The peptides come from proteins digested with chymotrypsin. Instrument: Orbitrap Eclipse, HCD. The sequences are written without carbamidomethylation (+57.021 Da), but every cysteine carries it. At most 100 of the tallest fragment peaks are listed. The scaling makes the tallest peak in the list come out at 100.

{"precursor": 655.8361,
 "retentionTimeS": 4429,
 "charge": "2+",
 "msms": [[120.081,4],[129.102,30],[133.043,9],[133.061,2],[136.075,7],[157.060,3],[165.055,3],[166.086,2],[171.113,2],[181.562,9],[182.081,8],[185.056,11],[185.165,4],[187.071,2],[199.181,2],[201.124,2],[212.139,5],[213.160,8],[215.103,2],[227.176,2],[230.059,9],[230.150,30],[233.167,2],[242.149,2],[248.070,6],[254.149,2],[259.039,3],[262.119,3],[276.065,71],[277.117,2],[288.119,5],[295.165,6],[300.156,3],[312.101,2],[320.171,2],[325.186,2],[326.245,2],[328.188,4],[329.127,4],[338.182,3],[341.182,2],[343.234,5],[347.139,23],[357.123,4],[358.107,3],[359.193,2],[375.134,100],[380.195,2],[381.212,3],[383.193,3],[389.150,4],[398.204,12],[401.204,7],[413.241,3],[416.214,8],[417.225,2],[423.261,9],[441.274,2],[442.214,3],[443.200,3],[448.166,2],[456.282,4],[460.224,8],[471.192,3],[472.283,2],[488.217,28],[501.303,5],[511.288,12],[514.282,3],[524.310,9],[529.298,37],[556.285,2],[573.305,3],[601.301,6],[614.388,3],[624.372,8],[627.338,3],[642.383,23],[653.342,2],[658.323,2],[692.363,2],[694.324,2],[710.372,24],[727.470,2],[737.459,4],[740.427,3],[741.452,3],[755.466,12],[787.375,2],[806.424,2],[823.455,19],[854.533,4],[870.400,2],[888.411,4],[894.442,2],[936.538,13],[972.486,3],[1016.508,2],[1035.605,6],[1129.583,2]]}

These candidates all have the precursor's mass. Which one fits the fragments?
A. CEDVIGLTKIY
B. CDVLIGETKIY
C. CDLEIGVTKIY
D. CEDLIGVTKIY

Select B (CDVLIGETKIY).

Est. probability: 0.99
Fragment matches: a_1 = 133.043 | immonium Y = 136.075 | int(IG) = 171.113 | y_1 = 182.081 | int(VL-CO) = 185.165 | int(GE) = 187.071 | int(LI-CO) = 199.181 | int(TK-H2O) = 212.139 | int(VL) = 213.160 | int(DV) = 215.103 | int(LI) = 227.176 | int(TK) = 230.150 | a_2 = 248.070 | b_2 = 276.065 | int(GET) = 288.119 | y_2 = 295.165 | int(IGE) = 300.156 | int(VLI) = 326.245 | int(DVL) = 328.188 | int(ETK-H2O) = 341.182 | int(TKI) = 343.234 | a_3 = 347.139 | b_3-H2O = 357.123 | int(ETK) = 359.193 | b_3 = 375.134 | int(IGET) = 401.204 | int(LIGE) = 413.241 | int(GETK) = 416.214 | y_3 = 423.261 | a_4 = 460.224 | b_4 = 488.217 | y_4 = 524.310 | a_5 = 573.305 | b_5 = 601.301 | b_6 = 658.323 | y_6-H2O = 692.363 | y_6 = 710.372 | y_7-NH3 = 806.424 | y_7 = 823.455 | b_8-H2O = 870.400 | b_8 = 888.411 | y_8 = 936.538 | b_9 = 1016.508 | y_9 = 1035.605 | b_10 = 1129.583